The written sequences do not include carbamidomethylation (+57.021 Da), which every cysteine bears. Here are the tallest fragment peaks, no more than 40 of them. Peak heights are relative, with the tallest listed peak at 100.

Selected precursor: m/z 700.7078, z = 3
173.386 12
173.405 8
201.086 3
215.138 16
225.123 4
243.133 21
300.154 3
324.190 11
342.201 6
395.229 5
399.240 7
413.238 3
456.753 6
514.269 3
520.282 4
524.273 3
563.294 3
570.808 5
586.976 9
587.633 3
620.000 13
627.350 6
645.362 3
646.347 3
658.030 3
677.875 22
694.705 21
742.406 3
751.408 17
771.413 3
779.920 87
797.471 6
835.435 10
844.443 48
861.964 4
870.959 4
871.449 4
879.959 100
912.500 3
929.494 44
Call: ELVAEGFTLIDDKPRPGSR - high, 99%
Mods: none
Molecular formula: C92H150N26O30
Precursor error: +0.2 ppm
Intensity explained: 91%
Backbone bonds with an ion: 11 of 18
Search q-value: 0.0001
From protein: VOC domain-containing protein (FEAC_16490, A0A0D8FUD0)
Organism: Ferrimicrobium acidiphilum
Precursor neutral mass: 2099.102 Da
Residues whose order the peaks leave open: E1-L2, K13-R19
Labelled peaks:
797.471  y7
399.240  y7(2+)
912.500  y8
456.753  y8(2+)
514.269  y9(2+)
570.808  y10(2+)
627.350  y11(2+)
677.875  y12(2+)
751.408  y13(2+)
779.920  y14(2+)
844.443  y15(2+)
879.959  y16(2+)
586.976  y16(3+)
929.494  y17(2+)
620.000  y17(3+)
243.133  b2
342.201  b3
413.238  b4
742.406  y13-H2O(2+)
835.435  y15-H2O(2+)
870.959  y16-H2O(2+)
871.449  y16-NH3(2+)
225.123  b2-H2O
324.190  b3-H2O
395.229  b4-H2O
524.273  b5-H2O
215.138  a2
694.705  prec-H2O(3+)
201.086  int. AE
300.154  int. VAE

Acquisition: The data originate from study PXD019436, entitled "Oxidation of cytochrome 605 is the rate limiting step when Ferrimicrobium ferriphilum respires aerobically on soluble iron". The sample was prepared from Ferrimicrobium acidiphilum DSM 19497. The proteins underwent trypsin digestion. Mass spectrometer Orbitrap Fusion, fragmentation HCD.